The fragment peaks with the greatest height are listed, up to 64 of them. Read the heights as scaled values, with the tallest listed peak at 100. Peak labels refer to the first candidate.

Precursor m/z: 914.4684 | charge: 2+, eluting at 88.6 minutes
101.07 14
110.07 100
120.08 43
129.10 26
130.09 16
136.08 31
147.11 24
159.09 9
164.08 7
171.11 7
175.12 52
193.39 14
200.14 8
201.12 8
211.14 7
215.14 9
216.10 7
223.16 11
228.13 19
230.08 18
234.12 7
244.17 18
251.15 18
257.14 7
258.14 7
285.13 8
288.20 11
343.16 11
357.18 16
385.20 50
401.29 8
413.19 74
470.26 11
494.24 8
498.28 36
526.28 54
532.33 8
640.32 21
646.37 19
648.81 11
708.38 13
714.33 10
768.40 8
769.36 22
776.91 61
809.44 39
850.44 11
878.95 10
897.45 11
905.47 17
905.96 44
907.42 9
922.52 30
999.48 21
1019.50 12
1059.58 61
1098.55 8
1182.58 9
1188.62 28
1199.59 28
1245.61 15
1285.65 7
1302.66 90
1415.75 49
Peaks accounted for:
- y_1, 175.12
- y_2, 288.20
- y_3, 401.29
- y_4, 532.33
- y_5, 646.37
- y_6, 809.44
- y_7, 922.52
- y_8, 1059.58
- y_9, 1188.62
- y_10, 1302.66
- y_11, 1415.75
- y_11(2+), 708.38
- y_12(2+), 776.91
- y_13(2+), 850.44
- y_14(2+), 878.95
- b_4, 413.19
- b_5, 526.28
- b_6, 640.32
- b_7, 769.36
- b_9, 1019.50
- b_10, 1182.58
- b_11(2+), 648.81
- b_12(2+), 714.33
- y_10-17, 1285.65
- y_12-17(2+), 768.40
- a_2, 101.07
- a_4, 385.20
- a_5, 498.28
- precursor-18(2+), 905.47
- precursor-17(2+), 905.96
- int LN-28, 200.14
- int HL-28, 223.16
- int LN, 228.13
- int HL, 251.15
- int FH-28, 257.14
- int FH, 285.13
- int LNE, 357.18
- int HLNE, 494.24
- imm H, 110.07
- imm F, 120.08
- imm Y, 136.08
Call: AGFHLNEHLYNMIIR
Chance of being right: 0.99
Formula: C83H126N24O21S
Calculated monoisotopic mass: 1826.9250 Da
Error: -1.5 ppm
Share of listed intensity explained: 79%
Protein: Calpain small subunit 1 (CAPNS1, P04632)
Order not shown by the fragments: none

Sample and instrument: The sample was obtained from Homo sapiens. Experimental condition: material: saliva; clinical group: healthy; fraction: 3. Ion dissociation was performed by HCD.